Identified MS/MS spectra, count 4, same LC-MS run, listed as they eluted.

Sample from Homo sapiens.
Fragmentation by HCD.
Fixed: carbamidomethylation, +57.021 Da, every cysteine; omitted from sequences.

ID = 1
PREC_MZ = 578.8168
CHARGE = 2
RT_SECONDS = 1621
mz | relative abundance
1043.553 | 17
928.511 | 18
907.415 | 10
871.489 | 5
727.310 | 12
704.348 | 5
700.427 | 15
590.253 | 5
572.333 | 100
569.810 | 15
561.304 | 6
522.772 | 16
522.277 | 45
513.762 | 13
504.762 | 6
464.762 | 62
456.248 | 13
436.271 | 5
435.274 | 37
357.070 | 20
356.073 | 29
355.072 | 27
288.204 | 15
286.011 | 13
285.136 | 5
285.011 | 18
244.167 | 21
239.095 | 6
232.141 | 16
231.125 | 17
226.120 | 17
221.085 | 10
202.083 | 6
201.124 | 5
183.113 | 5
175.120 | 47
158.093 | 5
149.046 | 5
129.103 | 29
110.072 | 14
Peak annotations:
| m/z | ion |
|---|---|
| 175.12 | y1+ +R |
| 288.20 | y2+ +L |
| 435.27 | y3+ +F |
| 572.33 | y4+ +H |
| 700.43 | y5+ +K |
| 871.49 | y7+ +GN |
| 928.51 | y8+ +G |
| 464.76 | y8++ |
| 1043.55 | y9+ +D |
| 522.28 | y9++ |
| 158.09 | y1-NH3+ |
| 456.25 | y8-NH3++ |
| 513.76 | y9-NH3++ |
| 704.35 | b7-H2O+ |
| 201.12 | a2+ |
| 569.81 | precursor-H2O++ |
| 285.14 | internal-HF |
| 110.07 | imm(H) |
Best match: LDGGNKHFLR
Match confidence: 99%

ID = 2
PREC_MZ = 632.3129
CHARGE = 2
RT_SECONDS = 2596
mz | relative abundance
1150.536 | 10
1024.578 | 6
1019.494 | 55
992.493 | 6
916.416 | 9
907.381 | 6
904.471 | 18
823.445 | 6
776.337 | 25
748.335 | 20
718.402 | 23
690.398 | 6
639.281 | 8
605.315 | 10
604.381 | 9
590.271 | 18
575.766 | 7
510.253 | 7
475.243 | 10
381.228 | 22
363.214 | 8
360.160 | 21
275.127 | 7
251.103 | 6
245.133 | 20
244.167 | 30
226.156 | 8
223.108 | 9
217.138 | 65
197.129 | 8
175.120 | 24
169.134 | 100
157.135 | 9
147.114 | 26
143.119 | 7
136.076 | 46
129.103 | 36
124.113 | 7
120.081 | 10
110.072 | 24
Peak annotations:
| m/z | ion |
|---|---|
| 147.11 | y1+ +K |
| 244.17 | y2+ +P |
| 381.23 | y3+ +H |
| 605.32 | y5+ +SH |
| 718.40 | y6+ +L |
| 904.47 | y8+ +AD |
| 1019.49 | y9+ +D |
| 510.25 | y9++ |
| 1150.54 | y10+ +M |
| 575.77 | y10++ |
| 245.13 | b2+ +IM |
| 360.16 | b3+ +D |
| 129.10 | y1-H2O+ |
| 226.16 | y2-H2O+ |
| 363.21 | y3-H2O+ |
| 217.14 | a2+ |
| 275.13 | internal-HH |
| 475.24 | internal-LSHH |
| 110.07 | imm(H) |
Best match: IMDADLSHHPK
Match confidence: 99%

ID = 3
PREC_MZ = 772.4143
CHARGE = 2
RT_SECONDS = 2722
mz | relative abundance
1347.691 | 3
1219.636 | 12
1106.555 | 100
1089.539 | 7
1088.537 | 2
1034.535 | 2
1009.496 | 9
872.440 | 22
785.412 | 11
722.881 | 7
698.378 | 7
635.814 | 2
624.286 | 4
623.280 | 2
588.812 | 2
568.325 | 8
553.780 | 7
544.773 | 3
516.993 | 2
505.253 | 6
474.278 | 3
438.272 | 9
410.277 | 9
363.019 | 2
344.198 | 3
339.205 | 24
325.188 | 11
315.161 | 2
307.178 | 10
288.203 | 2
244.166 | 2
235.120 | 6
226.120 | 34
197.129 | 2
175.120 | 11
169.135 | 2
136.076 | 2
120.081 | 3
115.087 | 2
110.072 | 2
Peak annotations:
| m/z | ion |
|---|---|
| 175.12 | y1+ +R |
| 288.20 | y2+ +L |
| 474.28 | y3+ +W |
| 698.38 | y5+ +SH |
| 785.41 | y6+ +S |
| 872.44 | y7+ +S |
| 1009.50 | y8+ +H |
| 505.25 | y8++ |
| 1106.56 | y9+ +P |
| 553.78 | y9++ |
| 1219.64 | y10+ +L |
| 1347.69 | y11+ +Q |
| 722.88 | y12++ +P |
| 197.13 | b2+ +VP |
| 325.19 | b3+ +Q |
| 438.27 | b4+ +L |
| 1088.54 | y9-H2O+ |
| 1089.54 | y9-NH3+ |
| 544.77 | y9-H2O++ |
| 307.18 | b3-H2O+ |
| 169.14 | a2+ |
| 410.28 | a4+ |
| 226.12 | internal-PQ |
| 235.12 | internal-PH |
| 339.21 | internal-PQL |
| 110.07 | imm(H) |
Best match: VPQLPHSSSHWLR
Match confidence: 99%

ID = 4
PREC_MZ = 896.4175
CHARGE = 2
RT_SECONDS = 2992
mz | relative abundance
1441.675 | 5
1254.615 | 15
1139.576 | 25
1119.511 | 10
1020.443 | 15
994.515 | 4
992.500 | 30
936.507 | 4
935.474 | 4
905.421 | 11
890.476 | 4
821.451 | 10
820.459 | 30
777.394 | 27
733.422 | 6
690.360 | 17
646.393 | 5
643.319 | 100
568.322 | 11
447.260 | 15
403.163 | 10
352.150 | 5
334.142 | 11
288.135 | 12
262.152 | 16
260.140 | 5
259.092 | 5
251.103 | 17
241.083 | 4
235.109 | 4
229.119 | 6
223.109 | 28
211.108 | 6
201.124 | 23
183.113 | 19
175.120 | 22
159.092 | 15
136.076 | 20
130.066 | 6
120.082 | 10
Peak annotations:
| m/z | ion |
|---|---|
| 175.12 | y1+ +R |
| 262.15 | y2+ +S |
| 646.39 | y6+ |
| 733.42 | y7+ +S |
| 820.46 | y8+ +S |
| 935.47 | y9+ +D |
| 992.50 | y10+ +G |
| 1139.58 | y11+ +F |
| 1254.62 | y12+ +D |
| 251.10 | b2+ +SY |
| 352.15 | b3+ +T |
| 334.14 | b3-H2O+ |
| 223.11 | a2+ |
| 183.11 | internal-IS-H2O |
| 201.12 | internal-IS |
| 260.14 | internal-TW-CO |
| 288.14 | internal-TW |
| 403.16 | internal-TWD |
| 120.08 | imm(F) |
| 136.08 | imm(Y) |
| 159.09 | imm(W) |
Best match: SYTWDFGDSSGTLISR
Match confidence: 99%